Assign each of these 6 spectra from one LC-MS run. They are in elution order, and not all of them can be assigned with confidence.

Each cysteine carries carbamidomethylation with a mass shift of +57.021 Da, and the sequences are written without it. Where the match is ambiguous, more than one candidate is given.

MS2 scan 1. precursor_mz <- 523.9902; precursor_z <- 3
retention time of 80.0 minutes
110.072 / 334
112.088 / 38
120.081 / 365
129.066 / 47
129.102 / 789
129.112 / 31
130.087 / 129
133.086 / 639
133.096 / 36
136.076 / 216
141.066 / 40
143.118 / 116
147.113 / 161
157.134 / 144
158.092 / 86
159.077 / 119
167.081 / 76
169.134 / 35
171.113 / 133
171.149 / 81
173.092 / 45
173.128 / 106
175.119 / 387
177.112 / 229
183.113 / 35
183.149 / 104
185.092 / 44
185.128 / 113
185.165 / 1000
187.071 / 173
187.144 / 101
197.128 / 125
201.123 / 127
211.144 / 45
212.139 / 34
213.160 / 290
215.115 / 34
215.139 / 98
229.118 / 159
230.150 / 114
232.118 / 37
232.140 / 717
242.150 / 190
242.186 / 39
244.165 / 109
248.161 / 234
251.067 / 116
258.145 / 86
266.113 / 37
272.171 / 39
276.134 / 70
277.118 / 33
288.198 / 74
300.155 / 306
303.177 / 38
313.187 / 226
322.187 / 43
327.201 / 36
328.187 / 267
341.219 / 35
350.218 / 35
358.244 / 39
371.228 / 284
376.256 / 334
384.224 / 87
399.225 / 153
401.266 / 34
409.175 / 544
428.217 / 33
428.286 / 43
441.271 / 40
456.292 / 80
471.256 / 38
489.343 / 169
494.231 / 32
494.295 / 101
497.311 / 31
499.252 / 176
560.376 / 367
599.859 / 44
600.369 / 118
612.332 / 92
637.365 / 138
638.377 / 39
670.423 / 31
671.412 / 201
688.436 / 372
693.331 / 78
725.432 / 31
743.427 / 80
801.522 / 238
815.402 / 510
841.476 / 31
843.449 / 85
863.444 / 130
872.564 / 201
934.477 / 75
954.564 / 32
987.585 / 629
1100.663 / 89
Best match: LQ(+0.98)KVLDALQAIKTK
How sure: 0.85
Other candidates: LQKVLDALQAIKTK at M+1, 0.10
A deamidated peptide is hard to tell from a heavier isotope of the unmodified one.
Peak assignments, taking the likeliest candidate:
- y1-H2O, 129.102
- y1-NH3, 130.087
- y1, 147.113
- b3-H2O++, 177.112
- a2, 215.139
- y2-H2O, 230.150
- y2, 248.161
- int. LDA, 300.155
- int. ALQ, 313.187
- int. VLD, 328.187
- y3-H2O, 358.244
- b3, 371.228
- y3, 376.256
- int. ALQA, 384.224
- int. VLDA, 399.225
- y7++, 401.266
- int. DALQ, 428.217
- y4, 489.343
- y9++, 494.295
- y5, 560.376
- y11++, 600.369
- y6-H2O, 670.423
- y6-NH3, 671.412
- y6, 688.436
- y7, 801.522
- y8, 872.564
- y9, 987.585
- y10, 1100.663

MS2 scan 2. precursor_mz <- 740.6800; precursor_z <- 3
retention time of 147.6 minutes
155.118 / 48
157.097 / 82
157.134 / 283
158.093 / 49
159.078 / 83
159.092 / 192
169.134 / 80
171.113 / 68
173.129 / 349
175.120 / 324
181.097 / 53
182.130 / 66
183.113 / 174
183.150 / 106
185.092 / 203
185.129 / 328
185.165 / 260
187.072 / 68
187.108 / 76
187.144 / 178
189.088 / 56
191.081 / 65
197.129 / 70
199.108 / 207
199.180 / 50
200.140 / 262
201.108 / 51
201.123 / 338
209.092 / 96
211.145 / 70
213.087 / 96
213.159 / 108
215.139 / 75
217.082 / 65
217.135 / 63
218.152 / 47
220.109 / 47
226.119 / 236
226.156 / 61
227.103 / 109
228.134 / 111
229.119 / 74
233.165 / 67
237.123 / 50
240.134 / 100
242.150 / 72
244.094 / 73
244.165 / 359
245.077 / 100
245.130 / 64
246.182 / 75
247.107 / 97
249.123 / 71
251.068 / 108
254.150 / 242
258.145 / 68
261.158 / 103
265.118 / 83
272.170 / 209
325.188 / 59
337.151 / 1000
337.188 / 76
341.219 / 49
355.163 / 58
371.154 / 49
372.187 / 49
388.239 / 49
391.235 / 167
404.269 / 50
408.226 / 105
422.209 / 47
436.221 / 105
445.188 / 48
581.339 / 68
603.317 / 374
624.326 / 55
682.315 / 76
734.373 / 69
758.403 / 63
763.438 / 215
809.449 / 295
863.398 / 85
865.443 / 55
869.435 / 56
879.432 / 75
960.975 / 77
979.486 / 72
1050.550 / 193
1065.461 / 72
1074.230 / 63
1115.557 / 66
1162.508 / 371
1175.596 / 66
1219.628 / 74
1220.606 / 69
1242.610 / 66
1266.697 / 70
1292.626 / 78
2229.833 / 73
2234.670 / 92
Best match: LASIDEKN(+0.98)WPSDEMPDFPK
How sure: 0.80
Other candidates: LASIDEKNWPSDEMPDFPK at M+1, 0.10
A deamidated peptide is hard to tell from a heavier isotope of the unmodified one.
Peak assignments, taking the likeliest candidate:
- a2, 157.134
- Imm-W, 159.092
- b2, 185.129
- y2-H2O, 226.156
- y2, 244.165
- b3-H2O, 254.150
- y3, 391.235
- y5, 603.317
- y7, 863.398
- y9, 1065.461
- y10, 1162.508
- b11, 1242.610

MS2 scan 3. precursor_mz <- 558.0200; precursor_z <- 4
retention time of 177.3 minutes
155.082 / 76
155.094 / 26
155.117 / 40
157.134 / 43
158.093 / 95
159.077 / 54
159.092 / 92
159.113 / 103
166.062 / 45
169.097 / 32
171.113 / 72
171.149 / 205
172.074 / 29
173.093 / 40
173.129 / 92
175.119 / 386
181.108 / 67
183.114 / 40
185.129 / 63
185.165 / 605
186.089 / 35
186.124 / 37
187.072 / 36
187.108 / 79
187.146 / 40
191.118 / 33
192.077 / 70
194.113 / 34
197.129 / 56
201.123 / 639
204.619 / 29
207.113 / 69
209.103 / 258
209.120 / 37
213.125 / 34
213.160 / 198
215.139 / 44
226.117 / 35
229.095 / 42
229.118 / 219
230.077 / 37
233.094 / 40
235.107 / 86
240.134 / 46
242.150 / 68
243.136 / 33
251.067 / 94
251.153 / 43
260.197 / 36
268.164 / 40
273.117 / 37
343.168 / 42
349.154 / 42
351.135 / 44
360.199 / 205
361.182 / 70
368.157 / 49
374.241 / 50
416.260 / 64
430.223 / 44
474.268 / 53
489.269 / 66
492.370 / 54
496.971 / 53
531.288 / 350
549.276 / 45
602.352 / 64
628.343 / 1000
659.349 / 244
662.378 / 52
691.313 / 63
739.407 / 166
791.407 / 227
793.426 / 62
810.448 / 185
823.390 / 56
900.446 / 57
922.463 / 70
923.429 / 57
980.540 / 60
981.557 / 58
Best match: DLYANNVLSGGTTMYPGIADR at M+1
How sure: 0.35
Other candidates: DLYAN(+0.98)NVLSGGTTMYPGIADR, 0.30; DLYANN(+0.98)VLSGGTTMYPGIADR, 0.25
Peak assignments, taking the likeliest candidate:
- y1-NH3, 158.093
- y1, 175.119
- a2, 201.123
- b2, 229.118
- int. GIA, 242.150
- y2-NH3, 273.117
- y3-H2O, 343.168
- int. YAN, 349.154
- y3, 361.182
- y4, 474.268
- y5, 531.288
- y6, 628.343
- b6, 691.313
- y7, 791.407

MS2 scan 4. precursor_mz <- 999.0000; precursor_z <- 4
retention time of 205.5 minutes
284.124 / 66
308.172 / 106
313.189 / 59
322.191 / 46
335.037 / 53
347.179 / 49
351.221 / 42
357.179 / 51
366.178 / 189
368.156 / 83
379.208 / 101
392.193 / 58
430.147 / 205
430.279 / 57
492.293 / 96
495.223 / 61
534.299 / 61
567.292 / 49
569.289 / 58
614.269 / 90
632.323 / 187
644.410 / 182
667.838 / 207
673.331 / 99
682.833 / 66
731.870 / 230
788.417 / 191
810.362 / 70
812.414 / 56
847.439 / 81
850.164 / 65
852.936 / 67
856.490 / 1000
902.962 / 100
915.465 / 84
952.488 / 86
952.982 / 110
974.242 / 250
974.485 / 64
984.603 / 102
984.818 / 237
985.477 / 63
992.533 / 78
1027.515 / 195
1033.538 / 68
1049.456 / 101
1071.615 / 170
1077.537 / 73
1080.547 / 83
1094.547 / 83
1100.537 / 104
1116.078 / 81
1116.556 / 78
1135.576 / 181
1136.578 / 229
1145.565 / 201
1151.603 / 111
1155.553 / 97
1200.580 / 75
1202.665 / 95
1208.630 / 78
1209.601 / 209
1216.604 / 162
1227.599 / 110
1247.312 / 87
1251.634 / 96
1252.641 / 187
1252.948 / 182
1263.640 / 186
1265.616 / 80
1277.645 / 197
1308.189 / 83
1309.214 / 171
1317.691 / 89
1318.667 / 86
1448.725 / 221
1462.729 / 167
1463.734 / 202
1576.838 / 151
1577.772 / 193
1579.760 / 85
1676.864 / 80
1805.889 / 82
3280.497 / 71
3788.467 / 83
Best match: VHEEEIRELQAQLQ(+0.98)EQQVQVEMDMSKPDLTAALR
How sure: 0.70
Other candidates: VHEEEIRELQAQLQEQQVQ(+0.98)VEMDMSKPDLTAALR, 0.15; VHEEEIRELQAQLQEQQ(+0.98)VQVEMDMSKPDLTAALR, 0.05
The fragments leave the site open.
Peak assignments, taking the likeliest candidate:
- int. LQA, 313.189
- int. MSK, 347.179
- int. QVE, 357.179
- b3, 366.178
- y4, 430.279
- b4, 495.223
- b10++, 632.323
- y6, 644.410
- b11++, 667.838
- b12++, 731.870
- b13++, 788.417
- b14++, 852.936
- y8, 856.490
- y16++, 902.962
- y17++, 952.488
- y17++ isotope, 952.982
- y33++++, 974.242
- y33++++ isotope, 974.485
- y9, 984.603
- y10, 1071.615
- y19++, 1080.547
- b9, 1135.576
- b9 isotope, 1136.578
- y21-H2O++, 1200.580
- y11, 1202.665
- b20++, 1208.630
- y21++, 1209.601
- y32+++, 1252.948
- b10, 1263.640
- y12, 1317.691
- y13, 1448.725
- b12, 1462.729
- b12 isotope, 1463.734
- y14, 1577.772
- y15, 1676.864
- y31-NH3++, 1805.889

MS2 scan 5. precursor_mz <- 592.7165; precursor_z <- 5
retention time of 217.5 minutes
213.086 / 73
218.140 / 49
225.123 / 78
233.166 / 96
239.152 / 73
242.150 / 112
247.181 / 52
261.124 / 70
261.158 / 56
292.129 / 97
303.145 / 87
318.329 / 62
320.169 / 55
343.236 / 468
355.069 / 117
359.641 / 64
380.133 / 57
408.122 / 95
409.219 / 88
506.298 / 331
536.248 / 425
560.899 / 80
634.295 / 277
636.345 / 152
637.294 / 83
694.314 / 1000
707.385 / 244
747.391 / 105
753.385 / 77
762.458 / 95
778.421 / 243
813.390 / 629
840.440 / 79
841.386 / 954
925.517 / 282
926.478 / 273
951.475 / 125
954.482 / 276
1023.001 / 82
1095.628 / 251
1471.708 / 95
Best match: YRTDTGFLQTLGHNLFGIYQKYPVK
How sure: 0.90
Peak assignments:
- int. LQ, 242.150
- int. YP, 261.124
- int. YQ, 292.129
- b2-NH3, 303.145
- b2, 320.169
- y3, 343.236
- int. TLGH, 409.219
- y4, 506.298
- b4, 536.248
- b5, 637.294
- b6, 694.314
- y6, 762.458
- a7, 813.390
- b7, 841.386
- y7, 925.517
- a8, 926.478
- b8, 954.482
- y9, 1095.628

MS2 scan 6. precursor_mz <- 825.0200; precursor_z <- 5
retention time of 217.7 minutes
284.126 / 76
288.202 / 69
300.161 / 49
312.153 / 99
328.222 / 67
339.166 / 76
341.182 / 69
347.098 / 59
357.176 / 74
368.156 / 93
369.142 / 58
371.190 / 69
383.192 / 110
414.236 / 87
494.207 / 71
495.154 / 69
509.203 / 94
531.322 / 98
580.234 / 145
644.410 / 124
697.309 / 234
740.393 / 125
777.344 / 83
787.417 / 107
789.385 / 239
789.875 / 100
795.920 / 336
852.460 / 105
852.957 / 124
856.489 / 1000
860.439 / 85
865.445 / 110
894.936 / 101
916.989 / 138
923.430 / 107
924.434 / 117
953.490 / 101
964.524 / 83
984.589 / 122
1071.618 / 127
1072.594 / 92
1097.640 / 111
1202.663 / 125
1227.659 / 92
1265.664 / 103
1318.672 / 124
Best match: KVHEEEIRELQAQLQ(+0.98)EQQVQVEMDMSKPDLTAALR
How sure: 0.40
Other candidates: KVHEEEIRELQAQLQEQQVQVEMDMSKPDLTAALR at M+1, 0.10; KVHEEEIRELQAQLQEQ(+0.98)QVQVEMDMSKPDLTAALR, 0.10; KVHEEEIRELQAQLQEQQ(+0.98)VQVEMDMSKPDLTAALR, 0.10
Peak assignments, taking the likeliest candidate:
- y2, 288.202
- int. QVE-H2O, 339.166
- b8+++, 341.182
- int. QVE, 357.176
- y5, 531.322
- y6, 644.410
- b13-NH3++, 787.417
- y14++, 789.385
- b13++, 795.920
- b14++, 852.460
- b14++ isotope, 852.957
- y8, 856.489
- b7, 865.445
- b15++, 916.989
- y25+++, 953.490
- y9, 984.589
- y10, 1071.618
- y11, 1202.663

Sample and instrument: This one is from Homo sapiens. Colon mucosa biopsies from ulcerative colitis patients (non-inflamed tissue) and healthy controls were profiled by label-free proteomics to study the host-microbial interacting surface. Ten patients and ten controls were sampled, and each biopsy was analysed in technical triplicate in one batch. Experimental condition: material: colon mucosa biopsy (sigmoid); clinical group: ulcerative colitis (non-inflamed tissue); method: nanoLC C18, Q Exactive Plus, positive DDA, label-free. Proteins were cut into peptides with trypsin. Acquired with HCD fragmentation.